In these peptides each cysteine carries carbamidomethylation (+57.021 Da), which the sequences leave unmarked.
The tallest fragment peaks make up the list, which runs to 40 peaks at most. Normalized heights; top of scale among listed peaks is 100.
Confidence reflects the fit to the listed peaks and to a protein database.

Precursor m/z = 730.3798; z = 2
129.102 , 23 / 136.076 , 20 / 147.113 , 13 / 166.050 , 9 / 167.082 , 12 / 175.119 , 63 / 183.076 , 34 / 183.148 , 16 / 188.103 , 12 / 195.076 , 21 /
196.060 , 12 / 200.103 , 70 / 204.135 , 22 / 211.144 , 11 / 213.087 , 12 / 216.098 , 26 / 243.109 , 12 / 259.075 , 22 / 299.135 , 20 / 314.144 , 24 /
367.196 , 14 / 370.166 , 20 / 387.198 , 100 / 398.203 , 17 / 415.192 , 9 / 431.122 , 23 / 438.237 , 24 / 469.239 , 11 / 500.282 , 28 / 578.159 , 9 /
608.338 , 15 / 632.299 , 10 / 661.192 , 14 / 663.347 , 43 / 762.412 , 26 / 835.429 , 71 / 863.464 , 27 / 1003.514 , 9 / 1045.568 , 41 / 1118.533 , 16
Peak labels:
y1+: 147.11
y2+: 204.14
y3+: 367.20
y4+: 438.24
y8+: 835.43
y10+: 1045.57
b2+: 200.10
b3+: 314.14
b4+: 415.19
y1-H2O+: 129.10
b2-NH3+: 183.08
a4+: 387.20
int(PSN): 299.14
int(PSNV): 398.20
int(PSNVA): 469.24
int(PLPSNV): 608.34
int(PSNVAY): 632.30
imm(Y): 136.08
Sequence: AQNTPLPSNVAYGK
Reliability: confident
Modifications: none
Molecular formula: C64H102N18O21
Monoisotopic mass: 1458.7467 Da
Backbone bonds with an ion: 8 of 13
Source protein: Malate dehydrogenase (PTTT1_LOCUS14472, A0A8J9S640)
Location: 18-31
Taxon: Phaeodactylum tricornutum
Stretches of unproven order: A1-Q2, P5-L6, P7-V10

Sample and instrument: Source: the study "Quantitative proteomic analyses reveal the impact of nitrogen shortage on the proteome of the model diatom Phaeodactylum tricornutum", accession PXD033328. The sample was prepared from Phaeodactylum tricornutum. The study provides a reference proteome of the model diatom Phaeodactylum tricornutum under nitrogen shortage. Cells were grown for 7 days in triplicate flasks in nitrogen-rich (10N10P) or nitrate-free (00N10P) artificial seawater medium, and proteomes were compared by label-free quantitative proteomics. Proteins were digested with trypsin. Instrument: Q Exactive HF, HCD.